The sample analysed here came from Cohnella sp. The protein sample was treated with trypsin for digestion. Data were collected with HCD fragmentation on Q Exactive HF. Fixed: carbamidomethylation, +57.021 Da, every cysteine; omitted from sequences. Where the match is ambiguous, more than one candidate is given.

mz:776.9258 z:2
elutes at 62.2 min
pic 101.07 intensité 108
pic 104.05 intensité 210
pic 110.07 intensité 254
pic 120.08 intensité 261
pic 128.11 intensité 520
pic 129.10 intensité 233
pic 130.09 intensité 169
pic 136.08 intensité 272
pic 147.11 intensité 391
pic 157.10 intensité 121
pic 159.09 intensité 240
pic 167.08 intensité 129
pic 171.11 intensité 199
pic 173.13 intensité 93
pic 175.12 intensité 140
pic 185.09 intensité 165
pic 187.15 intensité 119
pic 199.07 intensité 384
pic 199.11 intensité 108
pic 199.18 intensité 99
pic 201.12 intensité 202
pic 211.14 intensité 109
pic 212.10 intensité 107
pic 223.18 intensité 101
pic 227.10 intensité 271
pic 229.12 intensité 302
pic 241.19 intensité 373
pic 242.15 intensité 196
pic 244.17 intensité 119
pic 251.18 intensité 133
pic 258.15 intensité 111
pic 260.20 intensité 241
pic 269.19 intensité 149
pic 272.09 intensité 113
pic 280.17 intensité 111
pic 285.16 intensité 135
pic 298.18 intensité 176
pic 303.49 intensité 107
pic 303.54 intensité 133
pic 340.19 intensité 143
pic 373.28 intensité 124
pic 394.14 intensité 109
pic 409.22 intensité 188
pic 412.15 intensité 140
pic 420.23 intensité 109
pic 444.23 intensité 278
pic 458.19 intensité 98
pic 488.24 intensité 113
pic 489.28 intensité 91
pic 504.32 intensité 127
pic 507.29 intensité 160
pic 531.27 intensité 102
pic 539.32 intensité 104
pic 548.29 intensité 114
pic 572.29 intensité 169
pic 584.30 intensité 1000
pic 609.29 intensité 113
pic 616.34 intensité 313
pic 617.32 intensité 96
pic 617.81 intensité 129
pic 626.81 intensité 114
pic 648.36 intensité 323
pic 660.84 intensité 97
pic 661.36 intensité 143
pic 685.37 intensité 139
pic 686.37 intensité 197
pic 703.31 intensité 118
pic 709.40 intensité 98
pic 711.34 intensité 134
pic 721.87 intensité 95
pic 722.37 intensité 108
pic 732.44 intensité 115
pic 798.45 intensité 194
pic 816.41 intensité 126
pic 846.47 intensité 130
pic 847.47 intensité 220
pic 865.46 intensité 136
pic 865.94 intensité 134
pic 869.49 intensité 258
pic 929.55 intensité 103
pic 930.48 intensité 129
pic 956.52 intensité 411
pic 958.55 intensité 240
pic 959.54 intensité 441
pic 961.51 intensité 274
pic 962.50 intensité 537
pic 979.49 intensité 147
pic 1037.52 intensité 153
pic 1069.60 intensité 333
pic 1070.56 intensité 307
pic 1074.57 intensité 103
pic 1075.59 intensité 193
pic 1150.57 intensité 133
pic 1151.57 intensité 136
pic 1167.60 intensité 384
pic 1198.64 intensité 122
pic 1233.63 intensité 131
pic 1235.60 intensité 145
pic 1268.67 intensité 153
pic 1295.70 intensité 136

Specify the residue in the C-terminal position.
That is arginine (R).

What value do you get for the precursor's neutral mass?
The value is 1551.837 Da, the product of (m/z − 1.00728) and 2.

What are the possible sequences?
LGSPELSAYLLSFR - firm

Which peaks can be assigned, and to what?
* 956.52 = y8
* 1069.60 = y9
* 648.36 = y11²⁺
* 136.08 = immonium Y
* 120.08 = immonium F
* 869.49 = y7
* 171.11 = b2
* 798.45 = y6
* 409.22 = y3
* 175.12 = y1
* 1295.70 = y11
* 1198.64 = y10
* 258.15 = b3

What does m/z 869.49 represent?
Ion: y7. m/z: 869.49. Corresponds to the last 7 residues (AYLLSFR), charge 1+.